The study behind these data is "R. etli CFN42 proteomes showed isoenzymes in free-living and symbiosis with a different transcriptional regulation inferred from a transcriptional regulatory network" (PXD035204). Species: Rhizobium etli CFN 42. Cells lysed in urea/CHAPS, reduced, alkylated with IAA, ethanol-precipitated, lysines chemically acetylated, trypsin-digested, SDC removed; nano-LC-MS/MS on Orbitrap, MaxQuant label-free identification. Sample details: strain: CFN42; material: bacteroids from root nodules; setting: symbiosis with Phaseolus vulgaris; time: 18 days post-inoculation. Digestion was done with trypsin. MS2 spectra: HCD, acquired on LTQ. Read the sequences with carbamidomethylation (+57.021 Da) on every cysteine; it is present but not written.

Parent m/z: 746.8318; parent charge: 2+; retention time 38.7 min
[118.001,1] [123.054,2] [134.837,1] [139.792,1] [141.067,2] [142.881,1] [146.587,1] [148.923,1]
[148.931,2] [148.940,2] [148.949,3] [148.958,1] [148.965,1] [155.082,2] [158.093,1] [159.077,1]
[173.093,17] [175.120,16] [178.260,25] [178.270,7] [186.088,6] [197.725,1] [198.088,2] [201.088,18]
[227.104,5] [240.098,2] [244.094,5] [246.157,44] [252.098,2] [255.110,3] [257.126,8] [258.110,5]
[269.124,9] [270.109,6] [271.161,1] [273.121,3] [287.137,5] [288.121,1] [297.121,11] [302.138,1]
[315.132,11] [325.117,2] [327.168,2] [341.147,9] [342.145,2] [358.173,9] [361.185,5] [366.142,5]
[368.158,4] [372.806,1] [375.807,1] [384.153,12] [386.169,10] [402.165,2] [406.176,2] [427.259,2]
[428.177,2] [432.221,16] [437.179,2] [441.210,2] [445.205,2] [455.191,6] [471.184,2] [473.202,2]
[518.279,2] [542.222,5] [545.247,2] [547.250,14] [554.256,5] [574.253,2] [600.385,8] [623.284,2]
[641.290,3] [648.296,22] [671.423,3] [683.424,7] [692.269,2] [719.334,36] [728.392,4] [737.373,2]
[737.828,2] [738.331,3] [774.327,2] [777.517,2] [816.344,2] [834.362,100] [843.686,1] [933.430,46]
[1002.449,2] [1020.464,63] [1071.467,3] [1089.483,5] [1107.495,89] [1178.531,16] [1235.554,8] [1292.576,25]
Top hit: AEGGASSVDATDADAR - 99%
Elemental formula: C57H93N19O28; Backbone bonds with an ion: 14 of 15; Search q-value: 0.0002; Source protein: Riboflavin biosynthesis protein RibD (ribD, Q2KA23); Location: 318-333; Taxon: Rhizobium etli; Neutral mass: 1491.649 Da
Interpreted peaks: 141.067 -> internal AS-H2O, 158.093 -> y1-NH3, 159.077 -> internal AS, 173.093 -> a2, 175.120 -> y1, 186.088 -> internal GGA, 201.088 -> b2, 240.098 -> b3-H2O, 244.094 -> internal EGG, 246.157 -> y2, 258.110 -> b3, 270.109 -> internal DAT-H2O, 273.121 -> internal GGAS, 287.137 -> a4, 288.121 -> internal DAT, 297.121 -> b4-H2O, 302.138 -> internal SVD, 315.132 -> b4, 358.173 -> a5, 361.185 -> y3, 368.158 -> b5-H2O, 386.169 -> b5, 432.221 -> y4, 445.205 -> a6, 455.191 -> b6-H2O, 473.202 -> b6, 542.222 -> b7-H2O, 545.247 -> y11-H2O++, 547.250 -> y5, 554.256 -> y11++, 641.290 -> b8-H2O, 648.296 -> y6, 719.334 -> y7, 737.828 -> precursor-H2O++, 738.331 -> precursor-H2O++ iso1, 774.327 -> b9, 816.344 -> y8-H2O, 834.362 -> y8, 933.430 -> y9, 1002.449 -> y10-H2O, 1020.464 -> y10, 1089.483 -> y11-H2O, 1107.495 -> y11, 1178.531 -> y12, 1235.554 -> y13, 1292.576 -> y14